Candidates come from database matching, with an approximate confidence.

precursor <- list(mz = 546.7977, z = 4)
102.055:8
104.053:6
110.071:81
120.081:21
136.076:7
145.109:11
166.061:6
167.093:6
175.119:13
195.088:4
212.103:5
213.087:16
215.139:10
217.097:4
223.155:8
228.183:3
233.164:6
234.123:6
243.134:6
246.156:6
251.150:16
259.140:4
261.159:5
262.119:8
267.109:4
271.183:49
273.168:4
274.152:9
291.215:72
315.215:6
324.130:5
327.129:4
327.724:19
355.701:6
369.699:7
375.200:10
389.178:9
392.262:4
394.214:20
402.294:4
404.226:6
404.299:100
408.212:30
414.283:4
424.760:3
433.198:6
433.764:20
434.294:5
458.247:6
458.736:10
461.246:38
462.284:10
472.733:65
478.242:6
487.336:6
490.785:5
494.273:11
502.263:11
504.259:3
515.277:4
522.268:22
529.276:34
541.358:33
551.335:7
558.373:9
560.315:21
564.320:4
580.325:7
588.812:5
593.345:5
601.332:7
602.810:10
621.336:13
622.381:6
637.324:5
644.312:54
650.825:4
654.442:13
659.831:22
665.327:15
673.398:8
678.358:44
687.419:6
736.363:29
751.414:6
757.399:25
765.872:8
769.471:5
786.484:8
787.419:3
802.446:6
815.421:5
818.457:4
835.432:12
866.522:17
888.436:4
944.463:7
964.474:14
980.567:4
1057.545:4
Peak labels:
404.299,y2
110.071,imm. H
291.215,y1
472.733,b7²⁺
271.183,y3²⁺
678.358,b5
529.276,b8²⁺
541.358,y3
408.212,b6²⁺
659.831,b10²⁺
522.268,b3
120.081,imm. F
433.764,y6²⁺
327.724,y4²⁺
866.522,y6
251.150,int(IH)
213.087,int(PD)
654.442,y4
621.336,b4
494.273,a3
145.109,tag ion
375.200,b2
602.810,b9²⁺
215.139,int(EL-CO)
274.152,b1
765.872,b12²⁺
102.055,imm. E
223.155,int(IH-CO)
262.119,int(FN)
944.463,b7
234.123,int(FN-CO)
233.164,int(LF-CO)
246.156,a1
167.093,int(GH-CO)
243.134,int(EL)
815.421,b6
490.785,y7²⁺
769.471,y5
593.345,a4
324.130,int(GHE)
212.103,int(NP)
261.159,int(LF)
327.129,int(NPD)
650.825,b10-H2O²⁺
1057.545,b8
267.109,int(HE)
564.320,y8²⁺
980.567,y7
195.088,int(GH)
424.760,y6-H2O²⁺
504.259,b3-H2O
787.419,a6
Best candidate: [+144.1021]-ETFVGHELFNPDIHLK[+144.1021] (prob. 0.99)
Mods: an iTRAQ 4-plex tag on the N-terminus and an iTRAQ 4-plex tag on K16
Formula: C96[13C]6H154N24[15N]2O27
Precursor error: -0.1 ppm
Matched intensity: 65%
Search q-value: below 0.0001
Taxon: Mus musculus
Precursor neutral mass: 2183.162 Da

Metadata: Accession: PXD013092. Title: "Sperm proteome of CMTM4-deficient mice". Species of origin: Mus musculus. Protease for the digest: trypsin. The instrument used was Q Exactive.